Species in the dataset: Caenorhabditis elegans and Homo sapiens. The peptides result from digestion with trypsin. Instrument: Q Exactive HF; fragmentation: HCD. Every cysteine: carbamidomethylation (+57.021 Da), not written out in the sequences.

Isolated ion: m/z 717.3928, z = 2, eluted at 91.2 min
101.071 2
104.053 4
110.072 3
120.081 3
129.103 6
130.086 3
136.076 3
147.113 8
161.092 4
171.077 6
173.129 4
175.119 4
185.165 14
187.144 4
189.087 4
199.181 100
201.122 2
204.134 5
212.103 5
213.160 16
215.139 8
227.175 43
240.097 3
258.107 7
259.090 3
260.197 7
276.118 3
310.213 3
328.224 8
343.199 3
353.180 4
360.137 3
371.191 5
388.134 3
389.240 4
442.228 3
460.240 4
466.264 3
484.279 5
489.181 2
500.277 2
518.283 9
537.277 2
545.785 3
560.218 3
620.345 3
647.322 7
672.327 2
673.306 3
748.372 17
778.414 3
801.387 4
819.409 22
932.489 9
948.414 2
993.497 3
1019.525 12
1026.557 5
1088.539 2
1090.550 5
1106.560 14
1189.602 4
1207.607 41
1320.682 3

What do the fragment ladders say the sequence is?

Precursor m/z = 717.3928, charge = 2+, neutral mass = 1432.771 Da.

Stepping through the y ions from the C-terminus, beginning from water plus a proton (19.018):
y1 147.113: +128.095 = K
y2 260.197: +113.084 = L/I
y3 389.240: +129.043 = E
y4 518.283: +129.043 = E
y5 647.322: +129.039 = E
y6 748.372: +101.050 = T
y7 819.409: +71.037 = A
y8 932.489: +113.080 = L/I
y9 1019.525: +87.036 = S
y10 1106.560: +87.035 = S
y11 1207.607: +101.047 = T
y12 1320.682: +113.075 = L/I
Whole peptide (MH+) minus the last y ion: 113.10 = L/I

The b ions, taken from the N-terminus, build up from a proton (1.007):
b2 227.175: +226.168 = a mass that would fit L/I + L/I
b3 328.224: +101.049 = T

The matching peptide is IITSSLATEEELK; 1432.766 Da is its calculated mass. The ladders do not distinguish L from I.

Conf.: near certain, 99%
Peak annotations:
a2: 199.18
b2: 227.18
y11: 1207.61
y7: 819.41
y6: 748.37
y10: 1106.56
y9: 1019.53
y4: 518.28
y8: 932.49
internal IT: 215.14
y1: 147.11
b3: 328.22
y5: 647.32
y2: 260.20
internal TSS-H2O: 258.11
internal TS-H2O: 171.08
y1-H2O: 129.10
b5-H2O: 484.28
internal TS-CO: 161.09
y3: 389.24
internal TS: 189.09
y11-H2O: 1189.60
internal IT-CO: 187.14
internal SL-CO: 173.13
y12: 1320.68
y1-NH3: 130.09
b3-H2O: 310.21
internal TSS: 276.12
internal EE: 259.09
internal TEE: 360.14
internal EEE: 388.13
internal TEEE: 489.18
y10-H2O: 1088.54
internal SL: 201.12
y4-H2O: 500.28
Further peaks fit a co-eluting peptide: IVMPNTSAGM(+15.99)VIGK (2+, m/z 717.38): y2 204.13, b2 213.16, y6 620.35, y8 778.41, y10 993.50, y11 1090.55